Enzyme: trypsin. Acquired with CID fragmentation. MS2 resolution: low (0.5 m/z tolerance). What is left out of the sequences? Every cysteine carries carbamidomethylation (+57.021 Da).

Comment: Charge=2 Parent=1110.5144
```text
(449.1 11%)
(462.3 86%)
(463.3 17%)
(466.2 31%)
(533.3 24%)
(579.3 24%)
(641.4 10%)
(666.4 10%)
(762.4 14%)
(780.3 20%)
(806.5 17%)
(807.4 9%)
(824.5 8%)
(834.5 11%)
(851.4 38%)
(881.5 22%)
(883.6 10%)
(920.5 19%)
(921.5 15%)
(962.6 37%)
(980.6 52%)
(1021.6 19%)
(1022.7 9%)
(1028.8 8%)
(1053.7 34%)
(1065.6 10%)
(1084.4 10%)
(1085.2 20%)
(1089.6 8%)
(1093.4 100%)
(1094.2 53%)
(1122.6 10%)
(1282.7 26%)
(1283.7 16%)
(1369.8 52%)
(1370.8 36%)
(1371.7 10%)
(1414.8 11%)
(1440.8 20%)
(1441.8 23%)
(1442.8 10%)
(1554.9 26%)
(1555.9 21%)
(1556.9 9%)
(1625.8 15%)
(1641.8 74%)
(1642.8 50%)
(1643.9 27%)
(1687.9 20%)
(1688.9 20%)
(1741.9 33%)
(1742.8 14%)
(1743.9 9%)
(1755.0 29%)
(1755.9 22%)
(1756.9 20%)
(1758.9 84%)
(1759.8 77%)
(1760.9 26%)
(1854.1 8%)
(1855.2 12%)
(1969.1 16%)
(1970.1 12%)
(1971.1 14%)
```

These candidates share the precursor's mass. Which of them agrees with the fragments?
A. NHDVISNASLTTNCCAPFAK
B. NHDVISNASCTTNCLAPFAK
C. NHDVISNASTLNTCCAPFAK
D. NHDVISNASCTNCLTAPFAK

The peptide is NHDVISNASCTTNCLAPFAK (B).

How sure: very high
Fragment matches: y4 = 462.3 | y5 = 533.3 | y7 = 806.5 | y9 = 1021.6 | y10 = 1122.6 | y11 = 1282.7 | y12 = 1369.8 | y13 = 1440.8 | y14 = 1554.9 | y15 = 1641.8 | y16 = 1755.0 | y17 = 1854.1 | y18 = 1969.1 | y19++ = 1053.7 | b4 = 466.2 | b5 = 579.3 | b6 = 666.4 | b7 = 780.3 | b8 = 851.4 | b13 = 1414.8 | b15 = 1687.9 | b16 = 1758.9 | b4-NH3 = 449.1 | b7-H2O = 762.4 | b8-NH3 = 834.5 | b19-H2O++ = 1028.8 | y8 or b9-H2O = 920.5 | y4 13C = 463.3 | y7 13C = 807.4 | y9 13C = 1022.7 | y11 13C = 1283.7 | y12 13C = 1370.8 | y14 13C = 1555.9 | y15 13C = 1642.8 | b15 13C = 1688.9 | y16 13C = 1755.9 | b16 13C = 1759.8 | y17 13C = 1855.2 | y18 13C = 1970.1